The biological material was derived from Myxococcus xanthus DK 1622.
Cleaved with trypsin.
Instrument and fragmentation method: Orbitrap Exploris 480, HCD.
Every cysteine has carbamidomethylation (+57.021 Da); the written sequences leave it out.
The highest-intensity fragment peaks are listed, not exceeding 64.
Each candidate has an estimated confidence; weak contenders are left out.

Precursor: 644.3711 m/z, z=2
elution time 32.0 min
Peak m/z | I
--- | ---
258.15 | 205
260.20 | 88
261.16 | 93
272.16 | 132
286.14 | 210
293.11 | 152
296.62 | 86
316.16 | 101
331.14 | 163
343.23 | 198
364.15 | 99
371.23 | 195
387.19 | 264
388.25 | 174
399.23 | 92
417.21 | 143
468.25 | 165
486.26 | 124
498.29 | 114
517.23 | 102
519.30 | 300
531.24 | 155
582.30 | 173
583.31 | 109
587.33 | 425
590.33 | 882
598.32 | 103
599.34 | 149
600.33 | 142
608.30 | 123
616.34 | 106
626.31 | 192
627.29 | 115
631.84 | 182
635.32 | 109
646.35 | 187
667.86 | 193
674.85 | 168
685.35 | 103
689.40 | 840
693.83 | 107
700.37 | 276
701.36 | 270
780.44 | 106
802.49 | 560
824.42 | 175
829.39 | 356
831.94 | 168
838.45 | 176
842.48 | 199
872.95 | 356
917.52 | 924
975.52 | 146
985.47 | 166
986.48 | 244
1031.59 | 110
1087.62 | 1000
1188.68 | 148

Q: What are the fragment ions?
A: 260.20 (y2 +IK); 388.25 (y3 +Q); 519.30 (y4 +M); 590.33 (y5 +A); 689.40 (y6 +V); 802.49 (y7 +L); 917.52 (y8 +D); 1087.62 (y10 +GL); 1188.68 (y11 +T); 258.15 (b3 +VTG); 371.23 (b4 +L); 486.26 (b5 +D); 599.34 (b6 +L); 468.25 (b5-18); 343.23 (a4); 272.16 (internal TGL); 286.14 (internal GLD); 331.14 (internal AMQ); 387.19 (internal TGLD)

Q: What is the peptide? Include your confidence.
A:
1. VTGLDLVAMQIK (near certain)

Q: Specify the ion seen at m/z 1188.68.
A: At m/z 1188.68: y11, corresponding to the last 11 residues (TGLDLVAMQIK), charge 1+.

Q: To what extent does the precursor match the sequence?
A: The calculated m/z comes out at 644.3707, for an error of +0.7 ppm.